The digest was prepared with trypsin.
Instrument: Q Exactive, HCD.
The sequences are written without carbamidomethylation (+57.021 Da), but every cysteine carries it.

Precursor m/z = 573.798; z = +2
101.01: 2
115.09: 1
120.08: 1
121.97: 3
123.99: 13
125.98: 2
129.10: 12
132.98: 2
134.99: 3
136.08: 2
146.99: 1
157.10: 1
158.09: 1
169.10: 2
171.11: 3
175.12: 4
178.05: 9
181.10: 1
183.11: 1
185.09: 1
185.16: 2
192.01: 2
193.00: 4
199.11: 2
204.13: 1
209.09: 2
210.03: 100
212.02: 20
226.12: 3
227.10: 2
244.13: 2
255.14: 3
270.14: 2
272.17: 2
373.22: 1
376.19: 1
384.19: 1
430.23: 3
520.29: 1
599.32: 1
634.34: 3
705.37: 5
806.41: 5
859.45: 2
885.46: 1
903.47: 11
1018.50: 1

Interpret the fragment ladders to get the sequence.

The precursor sits at m/z 573.798 with charge 2+, so the neutral mass is 1145.581 Da.

y fragments, read from the C-terminus, starting with one water and one proton (19.018):
y1 175.12: +156.10 = R
y2 272.17: +97.05 = P
y3 373.22: +101.05 = T
y4 520.29: +147.07 = F
y5 634.34: +114.05 = N
y6 705.37: +71.03 = A
y7 806.41: +101.04 = T
y8 903.47: +97.06 = P
y9 1018.50: +115.03 = D
Final y -> MH+: 128.09 = K

The peptide matched here is KDPTANFTPR; its mass is calculated as 1145.583 Da.

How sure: 0.99
Peak assignments: immonium F (120.08); y1-17 (158.09); y1 (175.12); b2-18 (226.12); b2-17 (227.10); b2 (244.13); y2-17 (255.14); y2 (272.17); y3 (373.22); y4 (520.29); y5 (634.34); y6 (705.37); y7 (806.41); y8-18 (885.46); y8 (903.47); y9 (1018.50)